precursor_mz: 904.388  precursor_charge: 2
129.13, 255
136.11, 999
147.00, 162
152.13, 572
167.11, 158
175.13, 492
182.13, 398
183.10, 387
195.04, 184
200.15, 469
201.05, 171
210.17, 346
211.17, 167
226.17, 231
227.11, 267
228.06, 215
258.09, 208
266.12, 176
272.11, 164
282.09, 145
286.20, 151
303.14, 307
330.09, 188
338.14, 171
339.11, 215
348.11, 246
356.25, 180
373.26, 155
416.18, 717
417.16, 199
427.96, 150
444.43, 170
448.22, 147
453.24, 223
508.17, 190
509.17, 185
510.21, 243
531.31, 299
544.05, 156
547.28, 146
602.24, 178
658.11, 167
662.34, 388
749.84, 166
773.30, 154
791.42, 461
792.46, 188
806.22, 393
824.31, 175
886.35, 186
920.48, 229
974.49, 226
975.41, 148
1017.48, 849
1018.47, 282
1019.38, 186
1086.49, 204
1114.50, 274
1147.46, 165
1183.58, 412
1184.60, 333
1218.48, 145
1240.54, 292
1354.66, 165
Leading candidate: QVQNGPS[Phospho]PEEMDIQR
Reliability: near certain, 99%
Also possible: none found
Modifications: phosphorylation on S7 | Formula: C70H115N22O30PS | Cleavages seen: 9 of 14 | Protein's organism: Mus musculus | Observed mass: 1806.761 Da
Peak labels: 175.13 y1+, 200.15 a2+, 210.17 b2-H2O+, 286.20 y2-NH3+, 303.14 y2+, 338.14 b3-H2O+, 339.11 b3-NH3+, 356.25 b3+, 416.18 y3+, 417.16 y3+ M+1, 453.24 b4-NH3+, 510.21 b5-NH3+, 531.31 y4+, 662.34 y5+, 773.30 b7-H2O+, 791.42 y6+, 792.46 y6+ M+1, 920.48 y7+, 1017.48 y8+, 1018.47 y8+ M+1, 1086.49 y9-H3PO4+, 1183.58 y10-H3PO4+, 1240.54 y11-H3PO4+, 1354.66 y12-H3PO4+

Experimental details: The sample was obtained from Mus musculus. These spectra were measured on Orbitrap Fusion Lumos. Fragments were measured at unit resolution, so match them within 0.5 m/z.